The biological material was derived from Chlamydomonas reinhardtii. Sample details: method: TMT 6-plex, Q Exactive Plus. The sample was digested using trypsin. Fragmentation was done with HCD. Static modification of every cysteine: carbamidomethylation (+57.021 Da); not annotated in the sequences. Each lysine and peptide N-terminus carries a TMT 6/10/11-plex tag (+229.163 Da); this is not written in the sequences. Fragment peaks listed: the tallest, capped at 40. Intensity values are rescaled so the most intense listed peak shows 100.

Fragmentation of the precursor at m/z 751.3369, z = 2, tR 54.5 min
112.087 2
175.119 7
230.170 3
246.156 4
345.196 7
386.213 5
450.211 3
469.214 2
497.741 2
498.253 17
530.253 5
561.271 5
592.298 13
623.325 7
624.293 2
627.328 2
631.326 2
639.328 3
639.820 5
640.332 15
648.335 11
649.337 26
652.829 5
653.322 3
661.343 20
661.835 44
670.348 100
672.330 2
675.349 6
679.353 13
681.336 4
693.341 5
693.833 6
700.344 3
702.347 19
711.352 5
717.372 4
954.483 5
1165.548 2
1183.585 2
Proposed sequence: DSERPGT[Phospho]GM[Oxidation]AR
Assignment confidence: confident, 99%
Molecular formula: C53[13C]4H98N18[15N]O24PS | Monoisotopic mass: 1500.6595 Da | Precursor error: -0.2 ppm | Neutral mass: 1500.659 Da | Order taken from the database: S2-E3, P5-T7, G8-M9
Peak identities: 702.347 precursor-H3PO4++, 175.119 y1, 345.196 b1, 530.253 y10-H3PO4++, 954.483 b7-H3PO4, 386.213 y4-CH4SO, 561.271 b3, 717.372 b4, 246.156 y2, 230.170 cleaved tag, 700.344 b4-NH3, 450.211 y4, 112.087 imm(R-NH3)